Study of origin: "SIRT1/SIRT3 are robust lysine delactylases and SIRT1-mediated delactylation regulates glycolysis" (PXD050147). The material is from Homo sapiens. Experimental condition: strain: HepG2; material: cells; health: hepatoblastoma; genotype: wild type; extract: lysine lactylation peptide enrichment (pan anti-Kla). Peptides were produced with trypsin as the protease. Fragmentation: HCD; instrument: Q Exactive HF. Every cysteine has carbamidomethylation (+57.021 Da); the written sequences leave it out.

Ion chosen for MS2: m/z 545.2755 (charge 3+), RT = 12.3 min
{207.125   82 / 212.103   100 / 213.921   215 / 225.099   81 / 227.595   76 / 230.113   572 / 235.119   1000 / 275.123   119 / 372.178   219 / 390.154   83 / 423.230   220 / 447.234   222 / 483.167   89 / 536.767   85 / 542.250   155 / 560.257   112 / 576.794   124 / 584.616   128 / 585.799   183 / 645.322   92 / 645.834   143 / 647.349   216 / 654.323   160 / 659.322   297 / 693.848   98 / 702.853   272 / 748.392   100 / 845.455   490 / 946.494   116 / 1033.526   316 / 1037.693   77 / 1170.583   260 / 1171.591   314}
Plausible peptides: {"TQPHHSTPTK[Lactyl]GGWK": "90%"}
Mods: lactylation on K10; Formula: C72H108N22O22; Calculated monoisotopic mass: 1632.8009 Da; Observed mass: 1632.805 Da; Stretches of unproven order: T1-Q2, G11-K14
Fragment matches:
mz,ion
447.234,y4+
647.349,y5+
748.392,y6+
845.455,y7+
423.230,y7++
946.494,y8+
1033.526,y9+
1170.583,y10+
585.799,y10++
654.323,y11++
702.853,y12++
230.113,b2+
576.794,y10-H2O++
645.322,y11-H2O++
693.848,y12-H2O++
212.103,b2-H2O+
207.125,PH-CO internal
225.099,HS internal
235.119,PH internal
275.123,HH internal
372.178,PHH internal
560.257,PHHST internal
1171.591,y10+ M+1